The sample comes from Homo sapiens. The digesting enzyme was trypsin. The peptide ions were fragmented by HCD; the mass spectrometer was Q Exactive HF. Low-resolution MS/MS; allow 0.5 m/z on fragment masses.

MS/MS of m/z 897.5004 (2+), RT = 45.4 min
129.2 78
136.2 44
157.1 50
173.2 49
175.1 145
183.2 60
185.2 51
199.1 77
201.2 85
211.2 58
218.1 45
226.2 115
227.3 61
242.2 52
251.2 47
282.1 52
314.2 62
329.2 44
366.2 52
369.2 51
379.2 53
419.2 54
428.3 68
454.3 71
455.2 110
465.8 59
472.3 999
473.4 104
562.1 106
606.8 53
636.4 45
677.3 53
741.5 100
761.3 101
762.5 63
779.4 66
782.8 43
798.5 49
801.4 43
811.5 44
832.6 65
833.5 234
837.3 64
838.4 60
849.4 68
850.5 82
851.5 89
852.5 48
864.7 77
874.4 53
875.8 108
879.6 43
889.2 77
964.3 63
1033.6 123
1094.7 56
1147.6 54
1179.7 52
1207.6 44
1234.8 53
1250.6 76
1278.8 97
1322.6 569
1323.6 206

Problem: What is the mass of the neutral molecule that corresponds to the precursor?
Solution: 1792.986 Da [(m/z − 1.00728) × 2].

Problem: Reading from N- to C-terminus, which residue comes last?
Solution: Arginine (R).

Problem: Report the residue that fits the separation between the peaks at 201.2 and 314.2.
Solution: The gap comes to 113.0. The residue that fits is leucine or isoleucine (L/I), residue mass 113.1.

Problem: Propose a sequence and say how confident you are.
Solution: TVLQYRPVHIDPISR (99%)

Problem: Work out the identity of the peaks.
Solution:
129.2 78 ?
136.2 44 Y immonium
157.1 50 y1-H2O
173.2 49 a2
175.1 145 y1
183.2 60 b2-H2O
185.2 51 ?
199.1 77 ?
201.2 85 b2
211.2 58 ?
218.1 45 ?
226.2 115 ?
227.3 61 ?
242.2 52 ?
251.2 47 ?
282.1 52 ?
314.2 62 b3
329.2 44 ?
366.2 52 ?
369.2 51 ?
379.2 53 ?
419.2 54 y7²⁺
428.3 68 ?
454.3 71 y4-H2O
455.2 110 y4-NH3
465.8 59 ?
472.3 999 y4
473.4 104 y4 13C
562.1 106 ?
606.8 53 ?
636.4 45 ?
677.3 53 ?
741.5 100 ?
761.3 101 b6
762.5 63 b6 13C
779.4 66 ?
782.8 43 ?
798.5 49 ?
801.4 43 ?
811.5 44 ?
832.6 65 ?
833.5 234 ?
837.3 64 y7
838.4 60 ?
849.4 68 ?
850.5 82 ?
851.5 89 ?
852.5 48 ?
864.7 77 ?
874.4 53 ?
875.8 108 ?
879.6 43 ?
889.2 77 ?
964.3 63 ?
1033.6 123 y9
1094.7 56 b9
1147.6 54 ?
1179.7 52 a10
1207.6 44 b10
1234.8 53 ?
1250.6 76 ?
1278.8 97 ?
1322.6 569 b11
1323.6 206 b11 13C

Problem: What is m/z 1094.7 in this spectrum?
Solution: Peak at m/z 1094.7, assigned b9: the first 9 residues (TVLQYRPVH), charge 1+.

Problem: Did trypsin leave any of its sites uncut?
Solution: Zero.